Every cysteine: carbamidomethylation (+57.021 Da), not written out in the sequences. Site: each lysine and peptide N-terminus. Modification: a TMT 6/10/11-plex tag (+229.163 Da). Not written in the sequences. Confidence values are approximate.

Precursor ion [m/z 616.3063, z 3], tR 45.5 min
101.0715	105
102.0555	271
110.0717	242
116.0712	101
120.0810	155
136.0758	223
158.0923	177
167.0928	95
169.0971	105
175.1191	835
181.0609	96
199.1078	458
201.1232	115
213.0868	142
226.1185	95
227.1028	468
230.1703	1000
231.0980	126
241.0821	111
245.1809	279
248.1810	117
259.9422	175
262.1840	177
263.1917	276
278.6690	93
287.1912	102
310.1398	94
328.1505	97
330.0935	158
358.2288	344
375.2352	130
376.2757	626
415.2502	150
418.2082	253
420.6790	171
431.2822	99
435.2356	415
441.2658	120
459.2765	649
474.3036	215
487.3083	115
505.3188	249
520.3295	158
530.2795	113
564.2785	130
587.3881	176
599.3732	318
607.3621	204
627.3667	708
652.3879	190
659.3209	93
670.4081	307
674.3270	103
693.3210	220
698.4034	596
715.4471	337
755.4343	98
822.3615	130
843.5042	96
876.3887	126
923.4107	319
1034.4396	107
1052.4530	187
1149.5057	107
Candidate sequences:
1. QTPAAPETEEEPYR - 99%
PTMs: only the fixed ones | Mass error: +1.2 ppm | Explained intensity: 53% | Bond coverage: 11 of 13 | Source protein: Metaxin-1 (Mtx1, P47802) | Position in protein: 254-267 | Protein's organism: Mus musculus | Order taken from the database: P3-A4, P12-Y13
Identified fragments:
101.0715,imm. Q
102.0555,imm. E
136.0758,imm. Y
158.0923,y(1)-17
175.1191,y(1)
230.1703,tag ion
310.1398,int PET-18
328.1505,int PET
358.2288,b(1)
418.2082,y(3)-17
431.2822,a(2)
435.2356,y(3)
441.2658,b(2)-18
459.2765,b(2)
564.2785,y(4)
599.3732,a(4)
627.3667,b(4)
670.4081,a(5)
693.3210,y(5)
698.4034,b(5)
822.3615,y(6)
923.4107,y(7)
1034.4396,y(8)-18
1052.4530,y(8)
1149.5057,y(9)

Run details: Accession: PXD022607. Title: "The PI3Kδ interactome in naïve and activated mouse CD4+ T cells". The analysed material came from Mus musculus. Sample details: material: CD4+ T cell blasts; extract: streptavidin affinity purification; mixed: p110δ-AviTag vs control pull-down, unstimulated vs TCR-stimulated. The protease used was trypsin. Instrument: Q Exactive Plus, HCD.